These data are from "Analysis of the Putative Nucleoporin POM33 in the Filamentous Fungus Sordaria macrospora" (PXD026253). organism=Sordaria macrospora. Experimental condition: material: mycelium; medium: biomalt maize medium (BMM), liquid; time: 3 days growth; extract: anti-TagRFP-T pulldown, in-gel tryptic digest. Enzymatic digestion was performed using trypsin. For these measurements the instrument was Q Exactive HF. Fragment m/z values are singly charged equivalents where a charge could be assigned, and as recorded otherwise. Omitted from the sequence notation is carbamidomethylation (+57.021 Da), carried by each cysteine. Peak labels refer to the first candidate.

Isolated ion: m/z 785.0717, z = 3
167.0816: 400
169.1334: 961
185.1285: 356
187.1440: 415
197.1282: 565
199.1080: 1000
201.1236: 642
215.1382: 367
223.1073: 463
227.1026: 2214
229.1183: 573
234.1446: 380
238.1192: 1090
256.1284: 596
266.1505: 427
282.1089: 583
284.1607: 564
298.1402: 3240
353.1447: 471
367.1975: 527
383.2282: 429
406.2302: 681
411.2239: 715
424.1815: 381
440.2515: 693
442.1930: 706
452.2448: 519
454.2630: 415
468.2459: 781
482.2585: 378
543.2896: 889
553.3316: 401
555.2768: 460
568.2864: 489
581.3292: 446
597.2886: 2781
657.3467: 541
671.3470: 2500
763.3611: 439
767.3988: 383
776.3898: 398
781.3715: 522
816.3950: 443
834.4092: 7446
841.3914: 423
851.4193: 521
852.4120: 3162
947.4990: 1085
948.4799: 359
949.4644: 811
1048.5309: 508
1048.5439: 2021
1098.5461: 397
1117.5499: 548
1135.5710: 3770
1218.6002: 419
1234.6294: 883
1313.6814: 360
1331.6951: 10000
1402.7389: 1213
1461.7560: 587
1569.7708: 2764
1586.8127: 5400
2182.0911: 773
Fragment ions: y2 = 234.1446, y4 = 406.2302, y5 = 543.2896, y7 = 671.3470, y8 = 834.4092, y9 = 947.4990, y10 = 1048.5439, y11 = 1135.5710, y11++ = 568.2864, y12 = 1234.6294, y13 = 1331.6951, y14 = 1402.7389, y16 = 1586.8127, y17++ = 851.4193, b5 = 468.2459, b6 = 581.3292, b8 = 767.3988, y8-H2O = 816.3950, y11-H2O = 1117.5499, y13-H2O = 1313.6814, y13-H2O++ = 657.3467, y16-NH3 = 1569.7708, a5 = 440.2515, a6 = 553.3316, internal PV-CO = 169.1334, internal AL = 185.1285, internal TI-CO = 187.1440, internal PV = 197.1282, internal PE-CO = 199.1080, internal TI = 215.1382, internal PE = 227.1026, internal PSA-H2O = 238.1192, internal PSA = 256.1284, internal PVS-H2O = 266.1505, internal PVS = 284.1607, internal PEA = 298.1402, internal LPEA = 411.2239, internal PEALA = 482.2585, internal PEALAD = 597.2886
Peptide matches: {"GLPEALADPSAPVSTIYGAHTASK": "99%"}
Modifications: none; Molecular formula: C104H165N27O35; Precursor error: -1.2 ppm; Intensity explained: 80%; Bond coverage: 15 of 23; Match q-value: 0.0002; Observed mass: 2352.193 Da; Stretches of unproven order: G1-A5, P9-S10, G18-A19, T21-A22, S23-K24